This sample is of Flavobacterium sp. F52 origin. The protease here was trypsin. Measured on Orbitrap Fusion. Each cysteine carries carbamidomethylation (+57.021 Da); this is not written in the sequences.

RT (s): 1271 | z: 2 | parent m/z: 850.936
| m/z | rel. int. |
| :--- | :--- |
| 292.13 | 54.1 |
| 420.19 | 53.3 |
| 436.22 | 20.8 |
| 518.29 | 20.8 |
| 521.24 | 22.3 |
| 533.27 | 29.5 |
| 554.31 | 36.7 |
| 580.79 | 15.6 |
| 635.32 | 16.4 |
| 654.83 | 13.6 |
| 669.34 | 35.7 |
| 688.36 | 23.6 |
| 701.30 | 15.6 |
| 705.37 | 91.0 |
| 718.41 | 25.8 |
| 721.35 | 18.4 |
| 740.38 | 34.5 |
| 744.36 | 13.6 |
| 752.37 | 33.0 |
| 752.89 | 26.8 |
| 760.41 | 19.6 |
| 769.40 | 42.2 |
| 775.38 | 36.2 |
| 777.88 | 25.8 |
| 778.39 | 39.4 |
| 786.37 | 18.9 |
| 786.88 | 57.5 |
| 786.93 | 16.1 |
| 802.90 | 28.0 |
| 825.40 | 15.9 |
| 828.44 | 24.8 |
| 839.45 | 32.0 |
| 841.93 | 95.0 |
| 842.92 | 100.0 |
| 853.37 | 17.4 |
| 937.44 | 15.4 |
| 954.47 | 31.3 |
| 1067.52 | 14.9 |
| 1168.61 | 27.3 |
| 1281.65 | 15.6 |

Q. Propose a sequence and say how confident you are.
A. YQQITLDVADRHNK, 99%

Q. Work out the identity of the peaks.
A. b2 292.13 | b3 420.19 | b4 533.27 | y4 554.31 | y5 669.34 | y12++ 705.37 | y6 740.38 | y13-H2O++ 760.41 | y13++ 769.40 | b13++ 777.88 | b13++ isotope 778.39 | y7 839.45 | parent-H2O++ 841.93 | y8-NH3 937.44 | y8 954.47 | y10 1168.61

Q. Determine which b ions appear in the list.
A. b2, b3, b4 and b13.